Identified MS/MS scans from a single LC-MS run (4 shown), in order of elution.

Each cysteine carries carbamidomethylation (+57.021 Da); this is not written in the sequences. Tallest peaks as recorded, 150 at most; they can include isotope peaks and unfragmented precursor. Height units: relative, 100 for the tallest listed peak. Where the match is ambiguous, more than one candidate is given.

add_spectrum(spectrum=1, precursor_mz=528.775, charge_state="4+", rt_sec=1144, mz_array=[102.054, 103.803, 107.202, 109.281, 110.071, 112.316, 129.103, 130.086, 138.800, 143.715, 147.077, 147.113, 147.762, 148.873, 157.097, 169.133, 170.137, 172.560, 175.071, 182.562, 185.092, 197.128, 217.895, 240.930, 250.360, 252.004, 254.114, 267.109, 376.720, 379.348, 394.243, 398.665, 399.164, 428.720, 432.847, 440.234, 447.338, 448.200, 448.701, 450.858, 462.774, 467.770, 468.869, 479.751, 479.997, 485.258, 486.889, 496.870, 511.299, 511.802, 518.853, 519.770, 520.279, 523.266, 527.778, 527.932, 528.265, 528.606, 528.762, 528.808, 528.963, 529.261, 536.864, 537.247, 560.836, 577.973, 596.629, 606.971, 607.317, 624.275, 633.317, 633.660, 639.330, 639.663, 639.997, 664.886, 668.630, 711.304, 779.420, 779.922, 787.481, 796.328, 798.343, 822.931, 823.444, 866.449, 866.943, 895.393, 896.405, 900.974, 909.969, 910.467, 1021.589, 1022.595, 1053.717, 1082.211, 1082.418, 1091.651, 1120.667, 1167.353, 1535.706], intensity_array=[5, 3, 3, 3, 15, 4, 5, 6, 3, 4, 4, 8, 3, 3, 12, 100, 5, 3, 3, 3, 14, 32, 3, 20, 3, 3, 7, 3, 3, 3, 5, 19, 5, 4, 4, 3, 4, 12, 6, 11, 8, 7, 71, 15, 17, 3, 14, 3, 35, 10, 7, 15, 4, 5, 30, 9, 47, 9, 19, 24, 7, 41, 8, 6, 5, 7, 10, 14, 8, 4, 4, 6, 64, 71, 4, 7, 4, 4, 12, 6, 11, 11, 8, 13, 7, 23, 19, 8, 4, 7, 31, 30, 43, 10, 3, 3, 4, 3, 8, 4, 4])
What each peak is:
* 147.113 = y(1) +K
* 787.481 = y(7)
* 394.243 = y(7)^2
* 462.774 = y(8)^2 +H
* 1021.589 = y(9) +P
* 511.299 = y(9)^2
* 1120.667 = y(10) +V
* 560.836 = y(10)^2
* 664.886 = y(12)^2 +AH
* 779.420 = y(15)^2 +GGD
* 822.931 = y(16)^2 +S
* 866.449 = y(17)^2 +S
* 577.973 = y(17)^3
* 909.969 = y(18)^2 +S
* 606.971 = y(18)^3
* 639.330 = y(19)^3 +P
* 479.751 = y(19)^4
* 197.128 = b(2) +PV
* 129.103 = y(1)-H2O
* 130.086 = y(1)-NH3
* 900.974 = y(18)-H2O^2
* 537.247 = b(12)-H2O^2
* 169.133 = a(2)
* 147.077 = int. SS-CO
* 157.097 = int. PS-CO
* 175.071 = int. SS
* 185.092 = int. PS
* 110.071 = imm H
* 170.137 = a(2) M+1
* 511.802 = y(9)^2 M+1
* 639.663 = y(19)^3 M+1
* 639.997 = y(19)^3 M+2
* 779.922 = y(15)^2 M+1
* 910.467 = y(18)^2 M+1
* 1022.595 = y(9) M+1
Ranked matches: {"PVPSSSGGDAHVPHGSQVIRK": "90%"}
Elemental formula: C90H146N30O29; Calculated mass: 2111.0872 Da; Source protein: Presequence protease, mitochondrial (PITRM1, Q5JRX3)

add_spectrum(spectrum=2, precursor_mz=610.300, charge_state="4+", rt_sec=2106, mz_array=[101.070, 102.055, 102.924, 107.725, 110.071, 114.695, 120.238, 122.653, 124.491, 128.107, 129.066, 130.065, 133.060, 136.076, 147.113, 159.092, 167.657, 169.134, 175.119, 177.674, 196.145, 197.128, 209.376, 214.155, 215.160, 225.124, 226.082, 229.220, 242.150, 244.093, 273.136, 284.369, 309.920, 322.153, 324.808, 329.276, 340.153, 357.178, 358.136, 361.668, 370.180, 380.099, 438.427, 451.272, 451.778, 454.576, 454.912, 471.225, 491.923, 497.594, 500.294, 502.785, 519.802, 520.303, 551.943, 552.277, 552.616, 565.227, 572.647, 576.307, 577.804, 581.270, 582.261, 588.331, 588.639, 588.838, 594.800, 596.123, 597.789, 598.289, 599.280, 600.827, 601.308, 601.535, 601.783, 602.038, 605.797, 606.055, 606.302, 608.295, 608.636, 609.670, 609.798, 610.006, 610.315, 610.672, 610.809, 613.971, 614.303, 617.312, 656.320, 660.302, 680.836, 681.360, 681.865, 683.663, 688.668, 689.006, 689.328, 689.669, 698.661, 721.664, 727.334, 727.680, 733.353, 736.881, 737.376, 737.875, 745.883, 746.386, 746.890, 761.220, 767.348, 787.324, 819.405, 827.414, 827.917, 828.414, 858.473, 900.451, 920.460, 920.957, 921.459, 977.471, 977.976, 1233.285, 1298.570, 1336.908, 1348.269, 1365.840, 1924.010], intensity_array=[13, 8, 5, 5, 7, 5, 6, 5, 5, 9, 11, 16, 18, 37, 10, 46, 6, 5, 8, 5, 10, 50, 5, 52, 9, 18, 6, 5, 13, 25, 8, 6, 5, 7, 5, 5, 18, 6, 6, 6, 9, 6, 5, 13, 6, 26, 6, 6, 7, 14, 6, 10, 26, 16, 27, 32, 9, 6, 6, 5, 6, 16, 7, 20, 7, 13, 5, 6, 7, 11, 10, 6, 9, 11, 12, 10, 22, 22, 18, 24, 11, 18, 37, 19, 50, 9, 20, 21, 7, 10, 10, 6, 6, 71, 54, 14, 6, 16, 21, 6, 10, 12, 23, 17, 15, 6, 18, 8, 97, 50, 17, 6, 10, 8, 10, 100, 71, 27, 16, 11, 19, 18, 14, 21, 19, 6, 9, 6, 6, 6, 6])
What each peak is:
* 175.119 = y(1) +R
* 451.272 = y(8)^2
* 519.802 = y(9)^2 +H
* 588.331 = y(10)^2 +H
* 681.360 = y(12)^2 +GE
* 454.576 = y(12)^3
* 745.883 = y(13)^2 +E
* 497.594 = y(13)^3
* 827.414 = y(14)^2 +Y
* 551.943 = y(14)^3
* 920.460 = y(15)^2 +W
* 613.971 = y(15)^3
* 977.471 = y(16)^2 +N
* 242.150 = b(2) +QI
* 357.178 = b(3) +D
* 599.280 = b(5) +QN
* 736.881 = y(13)-H2O^2
* 737.376 = y(13)-NH3^2
* 225.124 = b(2)-NH3
* 340.153 = b(3)-NH3
* 581.270 = b(5)-H2O
* 582.261 = b(5)-NH3
* 767.348 = b(6)-H2O
* 101.070 = a(1)
* 214.155 = a(2)
* 605.797 = p-H2O^4
* 244.093 = int. DQ
* 358.136 = int. DQN
* 102.055 = imm E
* 110.071 = imm H
* 136.076 = imm Y
* 159.092 = imm W
* 215.160 = a(2) M+1
* 451.778 = y(8)^2 M+1
* 454.912 = y(12)^3 M+1
* 520.303 = y(9)^2 M+1
* 552.277 = y(14)^3 M+1
* 552.616 = y(14)^3 M+2
* 588.838 = y(10)^2 M+1
* 614.303 = y(15)^3 M+1
* 681.865 = y(12)^2 M+1
* 737.875 = y(13)-NH3^2 M+1
* 746.386 = y(13)^2 M+1
* 746.890 = y(13)^2 M+2
* 827.917 = y(14)^2 M+1
* 828.414 = y(14)^2 M+2
* 920.957 = y(15)^2 M+1
* 921.459 = y(15)^2 M+2
* 977.976 = y(16)^2 M+1
Ranked matches: {"QIDQNWYEGEHHGRVGIFPR": "99%"}
Elemental formula: C109H156N34O31; Calculated mass: 2437.1676 Da; Source protein: Sorbin and SH3 domain-containing protein 1 (SORBS1, Q9BX66)

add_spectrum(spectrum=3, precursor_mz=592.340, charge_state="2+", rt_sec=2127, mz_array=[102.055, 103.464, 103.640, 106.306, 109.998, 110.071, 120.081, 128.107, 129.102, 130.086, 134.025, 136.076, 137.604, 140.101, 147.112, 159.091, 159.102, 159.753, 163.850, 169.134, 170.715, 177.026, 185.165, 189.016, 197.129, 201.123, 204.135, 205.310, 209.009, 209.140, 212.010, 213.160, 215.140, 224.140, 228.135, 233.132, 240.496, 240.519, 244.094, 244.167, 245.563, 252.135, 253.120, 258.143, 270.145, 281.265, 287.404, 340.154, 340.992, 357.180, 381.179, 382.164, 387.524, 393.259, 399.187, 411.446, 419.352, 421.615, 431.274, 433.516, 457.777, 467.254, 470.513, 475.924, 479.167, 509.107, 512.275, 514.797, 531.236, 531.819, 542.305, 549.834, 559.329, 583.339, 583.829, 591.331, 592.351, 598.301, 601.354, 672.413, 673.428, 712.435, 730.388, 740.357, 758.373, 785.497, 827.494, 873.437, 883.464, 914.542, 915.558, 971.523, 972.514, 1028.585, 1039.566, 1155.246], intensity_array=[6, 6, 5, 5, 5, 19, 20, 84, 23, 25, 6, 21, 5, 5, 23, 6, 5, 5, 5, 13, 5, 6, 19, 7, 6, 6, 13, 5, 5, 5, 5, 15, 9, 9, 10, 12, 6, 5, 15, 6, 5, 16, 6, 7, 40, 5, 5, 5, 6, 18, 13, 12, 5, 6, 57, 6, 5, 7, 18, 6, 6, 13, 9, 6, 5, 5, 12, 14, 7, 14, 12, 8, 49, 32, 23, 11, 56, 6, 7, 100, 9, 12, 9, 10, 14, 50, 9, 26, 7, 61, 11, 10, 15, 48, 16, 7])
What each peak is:
* 147.112 = y(1) +K
* 204.135 = y(2) +G
* 431.274 = y(4) +AR
* 559.329 = y(5) +Q
* 672.413 = y(6) +L
* 785.497 = y(7) +I
* 393.259 = y(7)^2
* 914.542 = y(8) +E
* 457.777 = y(8)^2
* 1028.585 = y(9) +N
* 514.797 = y(9)^2
* 270.145 = b(2) +[Acetyl]-LN
* 399.187 = b(3) +E
* 512.275 = b(4) +I
* 129.102 = y(1)-H2O
* 130.086 = y(1)-NH3
* 542.305 = y(5)-NH3
* 252.135 = b(2)-H2O
* 253.120 = b(2)-NH3
* 381.179 = b(3)-H2O
* 382.164 = b(3)-NH3
* 128.107 = a(1)
* 583.339 = p-H2O^2
* 583.829 = p-NH3^2
* 244.094 = int. NE
* 357.180 = int. NEI
* 102.055 = imm E
Ranked matches: {"[Acetyl]-LNEILQARGK": "99%"}
Elemental formula: C51H90N16O16; Calculated mass: 1182.6721 Da

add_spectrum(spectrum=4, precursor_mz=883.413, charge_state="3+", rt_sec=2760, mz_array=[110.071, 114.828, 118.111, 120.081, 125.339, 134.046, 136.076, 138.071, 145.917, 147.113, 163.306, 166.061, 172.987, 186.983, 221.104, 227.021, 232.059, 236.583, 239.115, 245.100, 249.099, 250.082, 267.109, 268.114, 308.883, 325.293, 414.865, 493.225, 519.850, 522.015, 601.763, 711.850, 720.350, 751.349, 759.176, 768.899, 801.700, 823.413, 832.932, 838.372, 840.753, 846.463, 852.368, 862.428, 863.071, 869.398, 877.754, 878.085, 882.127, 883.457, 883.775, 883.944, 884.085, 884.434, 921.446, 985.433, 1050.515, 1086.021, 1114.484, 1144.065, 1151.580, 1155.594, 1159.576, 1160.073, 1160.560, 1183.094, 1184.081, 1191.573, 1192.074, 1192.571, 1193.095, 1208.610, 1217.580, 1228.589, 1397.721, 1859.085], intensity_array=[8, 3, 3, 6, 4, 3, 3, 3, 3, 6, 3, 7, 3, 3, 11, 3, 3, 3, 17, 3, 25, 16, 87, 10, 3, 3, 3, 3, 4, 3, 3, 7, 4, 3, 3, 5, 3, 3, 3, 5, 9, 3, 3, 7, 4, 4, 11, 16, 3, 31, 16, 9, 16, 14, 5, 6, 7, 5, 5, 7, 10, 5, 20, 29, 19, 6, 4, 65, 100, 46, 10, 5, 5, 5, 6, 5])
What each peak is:
* 147.113 = y(1) +K
* 838.372 = y(7)
* 985.433 = y(8) +F
* 493.225 = y(8)^2
* 1114.484 = y(9) +E
* 1191.573 = y(20)^2
* 267.109 = b(2) +EH
* 921.446 = y(8)-CH4SO
* 1159.576 = y(20)-CH4SO^2
* 249.099 = b(2)-H2O
* 239.115 = a(2)
* 110.071 = imm H
* 120.081 = imm F
* 268.114 = b(2) M+1
* 1160.073 = y(20)-CH4SO^2 M+1
* 1192.074 = y(20)^2 M+1
* 1192.571 = y(20)^2 M+2
Ranked matches: {"EHPDAWTRVDTILEFSQNM[Oxidation]NTK": "90%"}
Elemental formula: C114H174N32O39S; Calculated mass: 2647.2337 Da; Source protein: Exportin-1 (XPO1, O14980)

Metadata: The material is from Homo sapiens. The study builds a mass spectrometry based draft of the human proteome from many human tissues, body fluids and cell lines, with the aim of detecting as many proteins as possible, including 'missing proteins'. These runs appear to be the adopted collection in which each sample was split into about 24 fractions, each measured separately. Protease: trypsin. Precursors were fragmented using HCD.